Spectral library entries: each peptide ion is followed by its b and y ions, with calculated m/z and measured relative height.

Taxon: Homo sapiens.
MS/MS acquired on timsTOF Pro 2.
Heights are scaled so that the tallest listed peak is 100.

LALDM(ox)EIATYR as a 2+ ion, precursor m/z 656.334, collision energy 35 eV
'298.21': 47 "b3"
'338.18': 32 "y2"
'413.24': 24 "b4"
'439.23': 100 "y3"
'510.27': 52 "y4"
'623.35': 59 "y5"
'689.32': 49 "b6"
'752.39': 44 "y6"
'802.40': 38 "b7"
'899.43': 51 "y7"
'1014.46': 70 "y8"
'1127.54': 63 "y9"
'1198.58': 20 "y10"

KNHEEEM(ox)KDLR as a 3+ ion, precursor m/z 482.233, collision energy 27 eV
'288.20': 100 "y2"
'339.68': 23 "y5(2+)"
'384.17': 82 "b6(2+)"
'403.23': 63 "y3"
'457.69': 83 "b7(2+)"
'509.25': 55 "b4"
'531.32': 93 "y4"
'579.25': 52 "b9(2+)"
'601.78': 100 "y9(2+)"
'638.29': 61 "b5"
'658.80': 49 "y10(2+)"
'767.33': 40 "b6"
'936.45': 48 "y7"
'1065.49': 55 "y8"

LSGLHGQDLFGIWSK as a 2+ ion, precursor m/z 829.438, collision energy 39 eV
'371.23': 37 "b4"
'420.22': 55 "y3"
'508.29': 35 "b5"
'565.31': 49 "b6"
'590.33': 29 "y5"
'693.37': 21 "b7"
'737.40': 39 "y6"
'808.39': 100 "b8"
'850.48': 26 "y7"
'921.48': 24 "b9"
'1068.55': 36 "b10"
'1125.57': 45 "b11"
'1150.59': 24 "y10"
'1238.65': 63 "b12"